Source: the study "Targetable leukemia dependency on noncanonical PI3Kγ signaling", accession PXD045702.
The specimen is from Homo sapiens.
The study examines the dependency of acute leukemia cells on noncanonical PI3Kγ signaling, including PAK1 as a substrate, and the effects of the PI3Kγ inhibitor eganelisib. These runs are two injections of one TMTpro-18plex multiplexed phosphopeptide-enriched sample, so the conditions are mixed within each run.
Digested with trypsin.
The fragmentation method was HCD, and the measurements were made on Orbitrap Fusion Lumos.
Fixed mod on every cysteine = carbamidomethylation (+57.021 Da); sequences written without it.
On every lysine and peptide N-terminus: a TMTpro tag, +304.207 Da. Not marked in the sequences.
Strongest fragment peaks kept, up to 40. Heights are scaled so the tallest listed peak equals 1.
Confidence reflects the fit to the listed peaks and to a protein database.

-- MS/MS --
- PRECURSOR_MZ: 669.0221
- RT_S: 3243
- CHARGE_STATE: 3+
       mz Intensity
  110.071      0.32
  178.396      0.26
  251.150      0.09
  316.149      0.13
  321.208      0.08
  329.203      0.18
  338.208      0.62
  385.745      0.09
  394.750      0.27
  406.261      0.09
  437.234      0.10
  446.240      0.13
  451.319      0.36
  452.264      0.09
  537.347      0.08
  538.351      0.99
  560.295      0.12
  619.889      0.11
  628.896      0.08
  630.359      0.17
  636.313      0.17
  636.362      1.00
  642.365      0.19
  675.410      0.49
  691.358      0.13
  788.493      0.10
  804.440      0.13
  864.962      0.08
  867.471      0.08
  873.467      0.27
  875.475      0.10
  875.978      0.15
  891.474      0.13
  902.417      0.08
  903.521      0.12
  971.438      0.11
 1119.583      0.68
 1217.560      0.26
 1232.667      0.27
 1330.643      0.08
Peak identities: {"110.071": "immonium H", "251.150": "internal IH", "316.149": "internal SLD", "329.203": "y3-18(2+)", "338.208": "y3(2+)", "385.745": "y4-18(2+)", "394.750": "y4(2+)", "406.261": "b1", "451.319": "y1", "452.264": "y5(2+)", "538.351": "y2", "636.362": "prec-98(3+)", "675.410": "y3", "691.358": "b4-98", "788.493": "y4", "804.440": "b5-98", "891.474": "b6-98", "902.417": "b5", "903.521": "y5", "971.438": "b6-18", "1119.583": "b8-98", "1217.560": "b8", "1232.667": "b9-98", "1330.643": "b9"}
Candidate peptides: {"TES[Phospho]SLSLDIHSK": "tentative, 50%", "TESS[Phospho]LSLDIHSK": "tentative, 45%"}
Species: Homo sapiens; Observed mass: 2004.044 Da